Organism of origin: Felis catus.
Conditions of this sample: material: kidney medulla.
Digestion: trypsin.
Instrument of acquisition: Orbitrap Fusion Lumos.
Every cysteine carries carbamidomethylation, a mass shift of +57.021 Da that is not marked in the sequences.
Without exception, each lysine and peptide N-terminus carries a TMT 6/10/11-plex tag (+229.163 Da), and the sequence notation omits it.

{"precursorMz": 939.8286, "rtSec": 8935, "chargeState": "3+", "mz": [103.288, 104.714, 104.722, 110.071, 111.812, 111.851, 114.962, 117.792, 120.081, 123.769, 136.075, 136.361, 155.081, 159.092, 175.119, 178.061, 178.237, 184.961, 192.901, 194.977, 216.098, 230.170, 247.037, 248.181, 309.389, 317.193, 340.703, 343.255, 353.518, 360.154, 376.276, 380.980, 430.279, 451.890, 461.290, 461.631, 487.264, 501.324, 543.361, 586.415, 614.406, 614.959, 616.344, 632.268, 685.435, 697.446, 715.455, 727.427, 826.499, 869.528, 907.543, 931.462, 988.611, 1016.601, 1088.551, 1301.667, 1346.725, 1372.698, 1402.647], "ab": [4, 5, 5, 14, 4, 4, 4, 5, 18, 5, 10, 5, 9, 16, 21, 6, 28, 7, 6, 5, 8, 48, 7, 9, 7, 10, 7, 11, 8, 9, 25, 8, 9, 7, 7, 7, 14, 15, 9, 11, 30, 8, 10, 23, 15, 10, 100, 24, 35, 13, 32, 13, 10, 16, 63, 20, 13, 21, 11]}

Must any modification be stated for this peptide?
No reportable modification.

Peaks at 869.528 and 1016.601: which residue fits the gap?
Subtraction gives 147.073, which matches the residue mass of phenylalanine (F) (147.068).

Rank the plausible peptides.
1. LASLTPGFSGADVANVCNEAALIAAR, probability 99%

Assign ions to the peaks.
175.12 y1+
317.19 y3+
430.28 y4+
543.36 y5+
685.44 y7+
1088.55 y10+
1301.67 y12+
1372.70 y13+
343.26 b1+
501.32 b3+
614.41 b4+
715.46 b5+
869.53 b7+
1016.60 b8+
1346.73 b12+
697.45 b5-H2O+
586.42 a4+
155.08 internal PG
216.10 internal SGA
120.08 imm. F
230.17 tag ion

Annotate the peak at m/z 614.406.
At m/z 614.406: b4+, corresponding to the first 4 residues (LASL), charge 1+.

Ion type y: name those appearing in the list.
y1, y3, y4, y5, y7, y10, y12 and y13.

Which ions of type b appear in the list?
b1, b3, b4, b5, b7, b8 and b12.